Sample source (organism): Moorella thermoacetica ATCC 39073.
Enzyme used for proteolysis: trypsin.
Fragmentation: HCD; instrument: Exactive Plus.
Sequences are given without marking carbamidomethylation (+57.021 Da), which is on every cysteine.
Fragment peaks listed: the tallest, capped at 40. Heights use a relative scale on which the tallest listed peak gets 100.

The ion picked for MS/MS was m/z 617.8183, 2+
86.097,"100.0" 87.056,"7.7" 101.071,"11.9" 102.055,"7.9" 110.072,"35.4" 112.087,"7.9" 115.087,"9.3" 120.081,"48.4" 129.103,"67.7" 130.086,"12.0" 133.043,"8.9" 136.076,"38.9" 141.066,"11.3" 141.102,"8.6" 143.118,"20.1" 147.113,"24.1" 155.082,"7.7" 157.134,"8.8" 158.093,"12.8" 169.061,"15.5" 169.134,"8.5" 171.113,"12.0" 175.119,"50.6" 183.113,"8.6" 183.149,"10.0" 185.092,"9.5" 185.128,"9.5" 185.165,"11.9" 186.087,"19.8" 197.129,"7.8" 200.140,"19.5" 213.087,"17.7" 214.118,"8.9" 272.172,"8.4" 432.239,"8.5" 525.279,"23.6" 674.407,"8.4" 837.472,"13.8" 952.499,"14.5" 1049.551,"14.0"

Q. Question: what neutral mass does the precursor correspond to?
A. That works out to 1233.622 Da: (m/z − 1.00728) × 2.

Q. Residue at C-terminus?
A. It is lysine (K).

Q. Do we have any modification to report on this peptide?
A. No, nothing to report.

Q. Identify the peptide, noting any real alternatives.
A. ANPDYALETLK [0.99]

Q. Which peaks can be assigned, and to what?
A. 147.113: y1; 674.407: y6; 837.472: y7; 952.499: y8; 1049.551: y9; 525.279: y9(2+); 186.087: b2; 129.103: y1-18; 130.086: y1-17; 169.061: b2-17; 158.093: a2; 86.097: Imm-L/I; 87.056: Imm-N; 102.055: Imm-E; 136.076: Imm-Y

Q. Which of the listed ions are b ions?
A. b2.

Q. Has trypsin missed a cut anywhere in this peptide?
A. Zero.